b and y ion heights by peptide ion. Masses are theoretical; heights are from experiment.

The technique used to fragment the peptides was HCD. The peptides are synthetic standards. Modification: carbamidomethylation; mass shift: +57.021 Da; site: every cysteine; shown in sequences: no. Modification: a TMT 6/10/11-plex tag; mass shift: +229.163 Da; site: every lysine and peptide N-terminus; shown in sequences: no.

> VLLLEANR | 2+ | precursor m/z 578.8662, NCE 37
175.119, 75 "y1"; 289.162, 5 "y2"; 329.239, 78 "b1"; 360.199, 70 "y3"; 442.323, 68 "b2"; 489.242, 17 "y4";
555.407, 99 "b3"; 602.326, 29 "y5"; 668.491, 68 "b4"; 715.410, 39 "y6"; 797.533, 83 "b5"; 828.494, 100 "y7";
868.570, 29 "b6"

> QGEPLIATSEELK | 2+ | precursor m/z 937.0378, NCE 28
358.229, 20 "b1"; 376.276, 40 "y1"; 544.293, 100 "b3"; 867.514, 20 "b6"; 1329.783, 20 "y10"

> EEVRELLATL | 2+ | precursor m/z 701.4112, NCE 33
132.102, 9 "y1"; 233.150, 50 "y2"; 304.187, 6 "y3"; 359.213, 26 "b1"; 417.271, 1 "y4"; 436.737, 26 "b5(2+)";
488.255, 40 "b2"; 493.279, 25 "b6(2+)"; 549.821, 52 "b7(2+)"; 585.340, 89 "b8(2+)"; 587.324, 11 "b3"; 635.864, 100 "b9(2+)";
743.425, 4 "b4"; 815.499, 3 "y7"; 914.567, 26 "y8"; 985.552, 3 "b6"; 1043.609, 9 "y9"; 1098.636, 9 "b7";
1169.673, 10 "b8"

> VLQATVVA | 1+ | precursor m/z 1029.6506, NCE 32
189.123, 2 "y2"; 329.239, 70 "b1"; 442.323, 66 "b2"; 570.381, 93 "b3"; 641.418, 70 "b4"; 742.466, 100 "b5";
841.534, 69 "b6"; 940.603, 44 "b7"

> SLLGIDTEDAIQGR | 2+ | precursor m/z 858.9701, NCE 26
543.370, 50 "b3"; 544.320, 100 "y5"; 828.503, 100 "b6"; 889.437, 100 "y8"; 1173.620, 100 "b9"; 1174.570, 50 "y11"

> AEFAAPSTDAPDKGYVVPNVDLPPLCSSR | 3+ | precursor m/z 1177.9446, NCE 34
175.119, 5 "y1"; 301.207, 17 "b1"; 430.250, 36 "b2"; 577.318, 33 "b3"; 648.355, 67 "b4"; 719.393, 84 "b5";
816.403, 61 "y7"; 880.467, 16 "b13(2+)"; 908.978, 13 "b14(2+)"; 929.487, 100 "y8"; 990.509, 35 "b15(2+)"; 1040.044, 58 "b16(2+)";
1044.514, 11 "y9"; 1065.583, 48 "y17(2+)"; 1089.578, 75 "b17(2+)"; 1119.552, 40 "b9"; 1171.622, 16 "y19(2+)"; 1190.589, 15 "b10";
1207.141, 46 "y20(2+)"; 1302.173, 29 "b21(2+)"; 1354.678, 69 "y12"; 1358.694, 6 "y23(2+)"; 1402.669, 12 "b12"; 1407.242, 13 "b23(2+)";
1442.739, 4 "y25(2+)"; 1453.747, 16 "y13"; 1552.815, 4 "y14"